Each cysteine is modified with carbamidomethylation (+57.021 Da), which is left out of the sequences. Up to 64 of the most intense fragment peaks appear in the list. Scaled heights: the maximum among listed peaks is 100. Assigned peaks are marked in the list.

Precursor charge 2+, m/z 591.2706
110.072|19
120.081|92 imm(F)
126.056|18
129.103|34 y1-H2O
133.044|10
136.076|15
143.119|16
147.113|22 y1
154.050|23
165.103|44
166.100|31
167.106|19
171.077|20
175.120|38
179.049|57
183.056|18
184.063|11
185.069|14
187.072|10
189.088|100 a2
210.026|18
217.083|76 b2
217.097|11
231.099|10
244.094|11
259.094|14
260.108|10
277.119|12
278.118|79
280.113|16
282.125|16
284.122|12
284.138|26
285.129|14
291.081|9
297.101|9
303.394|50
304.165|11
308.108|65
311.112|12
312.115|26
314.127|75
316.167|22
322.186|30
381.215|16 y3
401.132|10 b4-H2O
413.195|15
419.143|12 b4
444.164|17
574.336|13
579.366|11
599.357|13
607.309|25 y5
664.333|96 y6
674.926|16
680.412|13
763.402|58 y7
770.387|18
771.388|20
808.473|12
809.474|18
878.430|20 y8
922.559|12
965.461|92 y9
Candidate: SESDVGPESFK 0.99
Elemental formula: C50H76N12O21
Theoretical neutral mass: 1180.5248 Da
Bond coverage: 7 of 10
Observed mass: 1180.527 Da

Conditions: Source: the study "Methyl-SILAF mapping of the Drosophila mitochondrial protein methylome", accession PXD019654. The biological material was derived from Drosophila melanogaster. The sample was digested using trypsin. Fragmentation | HCD.